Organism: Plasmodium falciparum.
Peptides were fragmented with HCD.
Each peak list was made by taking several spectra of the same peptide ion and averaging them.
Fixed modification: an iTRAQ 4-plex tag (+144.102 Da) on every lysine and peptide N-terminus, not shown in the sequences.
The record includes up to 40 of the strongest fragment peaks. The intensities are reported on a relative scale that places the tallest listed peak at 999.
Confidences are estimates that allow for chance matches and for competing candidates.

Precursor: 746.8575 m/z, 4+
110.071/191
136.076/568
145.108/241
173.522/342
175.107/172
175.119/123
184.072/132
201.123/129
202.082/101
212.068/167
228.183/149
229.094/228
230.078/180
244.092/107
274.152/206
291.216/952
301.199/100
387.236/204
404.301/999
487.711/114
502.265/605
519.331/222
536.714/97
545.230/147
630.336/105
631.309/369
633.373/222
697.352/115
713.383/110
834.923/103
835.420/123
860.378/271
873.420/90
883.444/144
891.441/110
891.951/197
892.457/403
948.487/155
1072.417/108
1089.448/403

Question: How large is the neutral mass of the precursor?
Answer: First m/z − 1.00728, then × 4: 2983.401 Da.

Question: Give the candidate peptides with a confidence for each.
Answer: ELDEDNNDINNEKNENYNDIK
Probability: 99%

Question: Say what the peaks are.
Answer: 291.22 (y1 +K) | 404.30 (y2 +I) | 519.33 (y3 +D) | 633.37 (y4 +N) | 713.38 (y9^2) | 834.92 (y11^2 +NE) | 891.95 (y12^2 +N) | 948.49 (y13^2 +I) | 274.15 (b1 +E) | 387.24 (b2 +L) | 502.27 (b3 +D) | 631.31 (b4 +E) | 860.38 (b6 +DN) | 1089.45 (b8 +ND) | 892.46 (y6-18) | 883.44 (y12-17^2) | 1072.42 (b8-17) | 202.08 (internal-DN-28) | 229.09 (internal-NN) | 230.08 (internal-DN) | 244.09 (internal-NE) | 630.34 (internal-NNEK) | 136.08 (imm(Y)) | 145.11 (tag ion) | 835.42 (y11^2+i)

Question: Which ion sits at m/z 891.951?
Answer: Ion: y12^2. m/z: 891.951. Corresponds to the last 12 residues (NNEKNENYNDIK), charge 2+.

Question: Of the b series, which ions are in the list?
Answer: b1, b2, b3, b4, b6 and b8.

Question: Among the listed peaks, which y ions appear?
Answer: y1, y2, y3, y4, y9, y11, y12 and y13.